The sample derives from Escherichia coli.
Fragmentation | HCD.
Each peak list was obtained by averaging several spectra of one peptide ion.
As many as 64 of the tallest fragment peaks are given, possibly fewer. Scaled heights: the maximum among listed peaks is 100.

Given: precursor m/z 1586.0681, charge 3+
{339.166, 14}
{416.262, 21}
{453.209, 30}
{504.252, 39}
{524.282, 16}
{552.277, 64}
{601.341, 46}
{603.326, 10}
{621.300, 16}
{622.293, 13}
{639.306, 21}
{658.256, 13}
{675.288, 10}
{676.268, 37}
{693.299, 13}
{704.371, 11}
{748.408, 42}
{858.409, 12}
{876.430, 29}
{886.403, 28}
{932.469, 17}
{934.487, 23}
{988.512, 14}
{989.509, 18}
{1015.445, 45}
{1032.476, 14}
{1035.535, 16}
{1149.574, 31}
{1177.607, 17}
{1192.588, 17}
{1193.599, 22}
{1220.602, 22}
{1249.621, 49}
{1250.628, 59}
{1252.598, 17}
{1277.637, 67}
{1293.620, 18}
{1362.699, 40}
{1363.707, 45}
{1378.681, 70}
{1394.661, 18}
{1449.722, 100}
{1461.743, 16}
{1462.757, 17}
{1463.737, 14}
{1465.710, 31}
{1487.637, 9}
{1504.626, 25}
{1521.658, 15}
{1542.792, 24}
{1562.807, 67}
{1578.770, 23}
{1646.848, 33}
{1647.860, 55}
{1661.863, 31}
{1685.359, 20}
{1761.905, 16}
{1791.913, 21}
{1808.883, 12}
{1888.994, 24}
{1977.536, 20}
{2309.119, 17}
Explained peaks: y4 (416.26) | y6 (601.34) | y7 (748.41) | y8 (934.49) | y9 (1035.54) | y10 (1149.57) | y11 (1220.60) | y12 (1277.64) | y13 (1378.68) | y14 (1449.72) | y15 (1562.81) | y16 (1661.86) | y17 (1808.88) | y27^2 (1362.70) | b6 (693.30) | b9 (1032.48) | b13 (1521.66) | b6-18 (675.29) | b6-17 (676.27) | b8-17 (886.40) | b9-17 (1015.45) | b13-17 (1504.63)
Sequence: QPEHSNPLEC(cam)DTLC(cam)FM(ox)GTTVVSGTAQAM(ox)VIATGANTWFGQLAGR (confidence 0.90)
Modified residues: carbamidomethylation on C10, carbamidomethylation on C14, oxidation on M16 and oxidation on M28
Molecular formula: C202H315N57O68S4
Calculated monoisotopic mass: 4755.1826 Da
Source protein: Magnesium-transporting ATPase, P-type 1 (mgtA, P0ABB8)
Order not shown by the fragments: Q1-N6, P7-E9, C10-L13, C14-G17, T18-A27, G39-Q40, L41-R44